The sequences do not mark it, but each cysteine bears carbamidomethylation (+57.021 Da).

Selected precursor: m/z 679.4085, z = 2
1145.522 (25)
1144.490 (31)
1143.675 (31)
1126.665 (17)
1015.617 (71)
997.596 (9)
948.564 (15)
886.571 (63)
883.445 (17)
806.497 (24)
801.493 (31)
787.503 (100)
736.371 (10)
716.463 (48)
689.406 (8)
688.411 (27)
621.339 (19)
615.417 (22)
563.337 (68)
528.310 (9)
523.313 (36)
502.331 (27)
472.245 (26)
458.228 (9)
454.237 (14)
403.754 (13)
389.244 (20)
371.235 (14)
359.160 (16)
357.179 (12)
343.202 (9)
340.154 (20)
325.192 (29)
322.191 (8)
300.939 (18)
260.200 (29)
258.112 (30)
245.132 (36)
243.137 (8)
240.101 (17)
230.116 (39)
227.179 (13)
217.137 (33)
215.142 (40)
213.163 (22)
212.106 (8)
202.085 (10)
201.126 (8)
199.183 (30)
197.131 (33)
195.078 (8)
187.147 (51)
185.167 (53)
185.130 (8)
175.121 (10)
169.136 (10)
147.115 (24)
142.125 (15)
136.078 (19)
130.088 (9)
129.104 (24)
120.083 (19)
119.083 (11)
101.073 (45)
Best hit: LTQEVATLLELK (confidence 99%)
PTMs: none
Calculated monoisotopic mass: 1356.7864 Da
Share of listed intensity explained: 62%
Cleavages seen: 10 of 11
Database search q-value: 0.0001
Source protein: GntR family transcriptional regulator (RAK27_10360, A0AAW9JZL8)
Observed mass: 1356.802 Da
Order not fixed by the main ion series: L1-T2
Peak identities:
  101.073 Q immonium
  129.104 y1-H2O
  130.088 y1-NH3
  147.115 y1
  187.147 a2
  197.131 b2-H2O
  199.183 int. LL-CO
  212.106 int. TQ-H2O
  215.142 b2
  227.179 int. LL
  230.116 int. TQ
  240.101 int. QE-H2O
  243.137 int. LE
  258.112 int. QE
  260.200 y2
  325.192 b3-H2O
  343.202 b3
  357.179 int. QEV
  359.160 int. TQE
  371.235 y3-H2O
  389.244 y3
  454.237 b4-H2O
  458.228 int. TQEV
  472.245 b4
  502.331 y4
  563.337 y10-H2O^2+
  615.417 y5
  716.463 y6
  787.503 y7
  886.571 y8
  997.596 y9-H2O
  1015.617 y9
  1143.675 y10

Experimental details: Digestion: trypsin. MS2 spectra: HCD, acquired on Q Exactive HF-X.